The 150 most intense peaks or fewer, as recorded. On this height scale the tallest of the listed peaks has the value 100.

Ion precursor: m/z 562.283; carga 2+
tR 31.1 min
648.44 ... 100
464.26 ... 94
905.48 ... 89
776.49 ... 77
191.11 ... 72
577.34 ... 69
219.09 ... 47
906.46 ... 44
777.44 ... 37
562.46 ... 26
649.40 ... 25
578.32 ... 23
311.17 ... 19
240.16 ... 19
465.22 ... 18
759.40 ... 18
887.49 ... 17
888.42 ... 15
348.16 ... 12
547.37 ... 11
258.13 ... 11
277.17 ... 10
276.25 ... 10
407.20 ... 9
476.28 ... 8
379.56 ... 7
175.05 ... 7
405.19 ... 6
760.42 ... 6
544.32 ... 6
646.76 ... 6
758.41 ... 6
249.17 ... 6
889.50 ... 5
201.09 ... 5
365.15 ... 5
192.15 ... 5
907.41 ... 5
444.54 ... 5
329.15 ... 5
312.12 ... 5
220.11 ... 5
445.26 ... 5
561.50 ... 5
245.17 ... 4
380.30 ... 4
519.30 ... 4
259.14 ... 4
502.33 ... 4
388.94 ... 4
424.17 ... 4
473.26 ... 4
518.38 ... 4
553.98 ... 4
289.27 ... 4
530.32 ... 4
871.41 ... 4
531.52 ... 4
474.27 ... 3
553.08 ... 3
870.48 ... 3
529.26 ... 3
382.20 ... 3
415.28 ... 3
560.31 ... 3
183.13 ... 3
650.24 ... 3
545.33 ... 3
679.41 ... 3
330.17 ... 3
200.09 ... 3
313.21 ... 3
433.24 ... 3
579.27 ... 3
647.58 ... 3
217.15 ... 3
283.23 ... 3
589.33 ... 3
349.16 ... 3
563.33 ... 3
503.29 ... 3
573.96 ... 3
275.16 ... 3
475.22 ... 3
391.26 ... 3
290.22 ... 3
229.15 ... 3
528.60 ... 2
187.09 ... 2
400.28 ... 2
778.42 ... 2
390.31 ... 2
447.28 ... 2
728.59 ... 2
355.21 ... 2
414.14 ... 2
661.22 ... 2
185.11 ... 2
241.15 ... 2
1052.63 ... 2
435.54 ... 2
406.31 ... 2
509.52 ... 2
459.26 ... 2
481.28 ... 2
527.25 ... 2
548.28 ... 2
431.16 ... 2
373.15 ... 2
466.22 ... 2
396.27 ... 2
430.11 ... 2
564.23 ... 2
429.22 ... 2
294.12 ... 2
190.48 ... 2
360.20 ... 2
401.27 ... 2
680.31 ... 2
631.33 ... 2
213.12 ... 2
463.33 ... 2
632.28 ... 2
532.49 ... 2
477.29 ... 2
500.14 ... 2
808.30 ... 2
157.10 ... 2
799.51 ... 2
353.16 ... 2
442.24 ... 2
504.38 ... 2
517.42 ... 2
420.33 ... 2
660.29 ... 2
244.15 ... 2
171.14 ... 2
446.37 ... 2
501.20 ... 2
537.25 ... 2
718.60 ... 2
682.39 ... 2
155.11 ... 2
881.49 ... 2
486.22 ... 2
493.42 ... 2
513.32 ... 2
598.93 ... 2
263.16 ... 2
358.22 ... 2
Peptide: AFEQALGMTR
Assignment confidence: 0.99
Alternatives: none
PTMs: none
Chemical formula: C48H78N14O15S
Bond coverage: 8 of 9
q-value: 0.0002
Peaks accounted for: 191.11 is a2+; 201.09 is b2-H2O+; 219.09 is b2+; 258.13 is y2-H2O+; 276.25 is y2+; 348.16 is b3+; 407.20 is y3+; 447.28 is y4-NH3+; 459.26 is b4-NH3+; 464.26 is y4+; 465.22 is y4+ M+1; 476.28 is b4+; 477.29 is b4+ M+1; 529.26 is b5-H2O+; 547.37 is b5+; 548.28 is b5+ M+1; 577.34 is y5+; 578.32 is y5+ M+1; 631.33 is y6-NH3+; 648.44 is y6+; 649.40 is y6+ M+1; 758.41 is y7-H2O+; 759.40 is y7-NH3+; 760.42 is y7-NH3+ M+1; 776.49 is y7+; 777.44 is y7+ M+1; 887.49 is y8-H2O+; 905.48 is y8+; 906.46 is y8+ M+1; 1052.63 is y9+

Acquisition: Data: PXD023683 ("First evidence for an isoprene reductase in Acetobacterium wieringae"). Experimental condition: organism: enrichment culture (Acetobacterium wieringae and Comamonas sp.); material: cells; medium: H2/bicarbonate minimal medium; treatment: no isoprene; time: 10 days. Protein cleavage by trypsin. The spectra come from Orbitrap Fusion Lumos, and fragmentation was by HCD. Fragment masses are of low resolution, good to about 0.5 m/z.